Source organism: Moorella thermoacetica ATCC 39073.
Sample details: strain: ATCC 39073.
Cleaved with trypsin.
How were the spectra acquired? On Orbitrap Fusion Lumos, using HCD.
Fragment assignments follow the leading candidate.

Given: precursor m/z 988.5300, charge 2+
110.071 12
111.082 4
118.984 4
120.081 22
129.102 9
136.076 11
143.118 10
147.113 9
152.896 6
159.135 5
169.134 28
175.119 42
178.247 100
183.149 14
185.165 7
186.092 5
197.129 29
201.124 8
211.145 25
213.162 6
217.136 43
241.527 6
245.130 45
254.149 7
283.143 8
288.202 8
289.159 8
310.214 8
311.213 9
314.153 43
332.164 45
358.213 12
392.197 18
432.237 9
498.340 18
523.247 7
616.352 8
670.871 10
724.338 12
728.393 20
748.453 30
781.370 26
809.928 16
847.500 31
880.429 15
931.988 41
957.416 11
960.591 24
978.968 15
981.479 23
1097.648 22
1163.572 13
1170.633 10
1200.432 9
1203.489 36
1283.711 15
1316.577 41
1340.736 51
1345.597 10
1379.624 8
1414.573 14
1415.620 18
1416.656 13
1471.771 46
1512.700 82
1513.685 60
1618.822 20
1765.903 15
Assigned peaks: 110.071 -> immonium H | 120.081 -> immonium F | 136.076 -> immonium Y | 175.119 -> y1 | 183.149 -> a2 | 211.145 -> b2 | 288.202 -> y2 | 358.213 -> b3 | 392.197 -> internal PFF | 498.340 -> y4 | 670.871 -> y12^2 | 809.928 -> y14^2 | 847.500 -> y7 | 931.988 -> y16^2 | 960.591 -> y8 | 1097.648 -> y9 | 1283.711 -> y11 | 1340.736 -> y12 | 1471.771 -> y13 | 1618.822 -> y14 | 1765.903 -> y15
Proposed peptide: IPFFMGGEHLVSYPLIR
P(correct): 99%
Other contenders: none
Chemical formula: C95H142N22O22S
Calculated mass: 1975.0390 Da
Bonds covered: 12 of 16
Neutral mass: 1975.045 Da